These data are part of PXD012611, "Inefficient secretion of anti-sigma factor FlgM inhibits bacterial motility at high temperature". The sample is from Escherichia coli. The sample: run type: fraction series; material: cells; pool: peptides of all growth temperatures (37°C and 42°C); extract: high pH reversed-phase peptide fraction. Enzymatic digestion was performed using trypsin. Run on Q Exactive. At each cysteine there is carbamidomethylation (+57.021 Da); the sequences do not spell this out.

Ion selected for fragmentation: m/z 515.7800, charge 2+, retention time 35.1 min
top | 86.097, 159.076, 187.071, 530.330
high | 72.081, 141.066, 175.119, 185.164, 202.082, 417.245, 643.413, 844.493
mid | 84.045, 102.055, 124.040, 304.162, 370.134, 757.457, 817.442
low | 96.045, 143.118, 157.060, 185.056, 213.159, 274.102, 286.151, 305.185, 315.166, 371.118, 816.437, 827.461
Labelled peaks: 175.119 = y1 | 304.162 = y2 | 417.245 = y3 | 530.330 = y4 | 643.413 = y5 | 757.457 = y6 | 844.493 = y7 | 187.071 = b2 | 274.102 = b3 | 286.151 = y2-H2O | 827.461 = y7-NH3 | 370.134 = b4-H2O | 371.118 = b4-NH3 | 159.076 = a2 | 202.082 = int SN | 315.166 = int SNI | 84.045 = imm(E-H2O) | 86.097 = imm(L/I) | 102.055 = imm(E)
Proposed peptides:
1. GESNILLER: 0.99
Modified residues: none; Bonds covered: 7 of 8; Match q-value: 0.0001